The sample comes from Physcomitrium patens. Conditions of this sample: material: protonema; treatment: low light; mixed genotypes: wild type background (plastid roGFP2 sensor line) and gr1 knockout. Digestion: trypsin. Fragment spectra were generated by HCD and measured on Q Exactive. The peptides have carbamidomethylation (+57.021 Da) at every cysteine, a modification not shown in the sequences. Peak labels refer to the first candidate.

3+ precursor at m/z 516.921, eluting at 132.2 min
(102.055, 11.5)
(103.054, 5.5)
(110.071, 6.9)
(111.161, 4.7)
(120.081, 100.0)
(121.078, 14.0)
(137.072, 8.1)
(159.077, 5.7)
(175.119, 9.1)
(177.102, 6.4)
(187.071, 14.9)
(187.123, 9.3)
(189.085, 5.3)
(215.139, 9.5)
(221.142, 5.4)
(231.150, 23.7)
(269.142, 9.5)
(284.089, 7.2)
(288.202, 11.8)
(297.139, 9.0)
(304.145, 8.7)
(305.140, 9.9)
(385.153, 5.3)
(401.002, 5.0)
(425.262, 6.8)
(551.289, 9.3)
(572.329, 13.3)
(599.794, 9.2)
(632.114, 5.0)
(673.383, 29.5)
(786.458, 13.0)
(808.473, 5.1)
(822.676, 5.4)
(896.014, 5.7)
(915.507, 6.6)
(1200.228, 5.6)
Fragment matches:
- 175.119: y1
- 288.202: y2
- 425.262: y3
- 572.329: y4
- 673.383: y5
- 786.458: y6
- 915.507: y7
- 551.289: y9(2+)
- 187.071: b2
- 599.794: y10-NH3(2+)
- 102.055: a1
- 159.077: a2
- 215.139: int(IT)
- 110.071: imm(H)
- 120.081: imm(F)
Candidate: EGFNGEEITFHLR
Conf.: almost certain, 99%
Modified residues: none | Molecular formula: C69H101N19O22 | Theoretical neutral mass: 1547.7369 Da | Share of listed intensity explained: 61% | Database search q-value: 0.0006 | Protein's organism: Physcomitrium patens | Order taken from the database: E1-G2, F3-N4, G5-E6